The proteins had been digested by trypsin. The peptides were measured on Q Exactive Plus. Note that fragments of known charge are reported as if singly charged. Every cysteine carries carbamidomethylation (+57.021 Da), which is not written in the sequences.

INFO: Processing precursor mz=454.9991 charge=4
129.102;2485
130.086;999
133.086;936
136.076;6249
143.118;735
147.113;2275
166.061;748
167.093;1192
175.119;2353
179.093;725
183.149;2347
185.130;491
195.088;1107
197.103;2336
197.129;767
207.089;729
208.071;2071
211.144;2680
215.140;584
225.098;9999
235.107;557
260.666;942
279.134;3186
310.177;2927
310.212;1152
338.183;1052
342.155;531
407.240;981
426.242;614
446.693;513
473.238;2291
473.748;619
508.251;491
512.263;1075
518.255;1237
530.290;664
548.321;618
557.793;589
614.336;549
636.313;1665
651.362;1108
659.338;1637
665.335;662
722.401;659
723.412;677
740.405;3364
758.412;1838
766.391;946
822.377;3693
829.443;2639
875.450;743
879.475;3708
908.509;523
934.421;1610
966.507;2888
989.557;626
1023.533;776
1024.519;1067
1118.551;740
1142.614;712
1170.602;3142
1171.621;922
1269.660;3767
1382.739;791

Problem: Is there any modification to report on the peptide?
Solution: None.

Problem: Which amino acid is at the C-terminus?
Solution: The residue is lysine (K).

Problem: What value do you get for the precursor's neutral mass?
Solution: Take the m/z, subtract 1.00728, multiply what remains by 4, and you get 1815.967 Da.

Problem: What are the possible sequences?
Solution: ISHPIVFGHAVSVYYK (prob. 0.99)

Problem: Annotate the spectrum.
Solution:
- 147.113: y1
- 310.177: y2
- 473.238: y3
- 659.338: y5
- 758.412: y6
- 829.443: y7
- 966.507: y8
- 1023.533: y9
- 512.263: y9^2
- 1170.602: y10
- 1269.660: y11
- 1382.739: y12
- 740.405: y13^2
- 338.183: b3
- 548.321: b5
- 426.242: b8^2
- 530.290: b10^2
- 129.102: y1-H2O
- 130.086: y1-NH3
- 614.336: b12-H2O^2
- 310.212: internal PIV
- 342.155: internal FGH
- 651.362: internal PIVFGH
- 136.076: imm. Y

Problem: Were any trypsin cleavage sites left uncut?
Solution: Missed cleavages: none.

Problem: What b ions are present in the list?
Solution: b3, b5, b8 and b10.

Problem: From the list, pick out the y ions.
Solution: y1, y2, y3, y5, y6, y7, y8, y9, y10, y11, y12 and y13.